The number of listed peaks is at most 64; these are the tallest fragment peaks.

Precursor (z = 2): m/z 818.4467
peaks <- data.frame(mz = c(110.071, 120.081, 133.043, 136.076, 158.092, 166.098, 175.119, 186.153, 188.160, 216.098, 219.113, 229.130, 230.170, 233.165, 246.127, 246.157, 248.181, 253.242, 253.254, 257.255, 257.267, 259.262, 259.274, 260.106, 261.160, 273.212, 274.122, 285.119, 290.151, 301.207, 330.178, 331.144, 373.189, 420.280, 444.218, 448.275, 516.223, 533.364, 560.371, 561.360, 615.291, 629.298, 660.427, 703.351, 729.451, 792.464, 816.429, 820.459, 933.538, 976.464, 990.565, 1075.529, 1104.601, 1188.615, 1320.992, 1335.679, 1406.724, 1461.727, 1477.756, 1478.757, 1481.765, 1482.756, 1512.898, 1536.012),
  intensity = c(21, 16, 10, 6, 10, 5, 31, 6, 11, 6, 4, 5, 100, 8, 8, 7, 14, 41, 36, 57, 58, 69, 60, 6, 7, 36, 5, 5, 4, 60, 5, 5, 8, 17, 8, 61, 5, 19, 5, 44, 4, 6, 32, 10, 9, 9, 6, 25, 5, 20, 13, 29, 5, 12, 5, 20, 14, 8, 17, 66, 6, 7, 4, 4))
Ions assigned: 175.119 y1 +R; 246.157 y2 +A; 703.351 y7; 816.429 y8 +L; 976.464 y9 +C(cam); 1075.529 y10 +V; 1188.615 y11 +I; 1335.679 y12 +F; 301.207 b1 +(tmt)-A; 448.275 b2 +F; 561.360 b3 +I; 660.427 b4 +V; 820.459 b5 +C(cam); 933.538 b6 +L; 990.565 b7 +G; 1104.601 b8 +N; 158.092 y1-NH3; 229.130 y2-NH3; 330.178 y3-NH3; 444.218 y4-NH3; 629.298 y6-NH3; 273.212 a1; 420.280 a2; 533.364 a3; 792.464 a5; 216.098 internal NT; 233.165 internal FI-CO; 246.127 internal C(cam)L-CO; 260.106 internal VC(cam); 261.160 internal FI; 274.122 internal C(cam)L; 331.144 internal C(cam)LG; 373.189 internal IVC(cam); 120.081 imm. F; 133.043 imm. C(cam); 230.170 whole tag
Sequence: (tmt)-AFIVC(cam)LGNANTAR
Match confidence: 0.99
PTMs: a TMT 6/10/11-plex tag on the N-terminus and carbamidomethylation on C5
Theoretical neutral mass: 1634.8766 Da
Precursor mass error: +1.4 ppm
Protein: Transducin beta-like protein 2 (MGAL_10B073815, A0A8B6FIK6)
Organism: Mytilus galloprovincialis
Residues whose order the peaks leave open: A9-T11

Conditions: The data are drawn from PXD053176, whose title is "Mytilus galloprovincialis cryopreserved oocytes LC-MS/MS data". Organism(s): Mytilus galloprovincialis. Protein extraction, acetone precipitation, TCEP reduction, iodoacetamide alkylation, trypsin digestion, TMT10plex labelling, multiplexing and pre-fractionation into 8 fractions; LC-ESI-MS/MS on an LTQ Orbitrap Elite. Conditions of this sample: material: oocytes; multiplexed conditions: seawater control, DMSO 1.5 M, ethylene glycol 1.5 M, each cryoprotectant with flash freezing or monitored slow freezing; fraction: 8. Cleaved with trypsin. The measurements were made on LTQ Orbitrap Elite.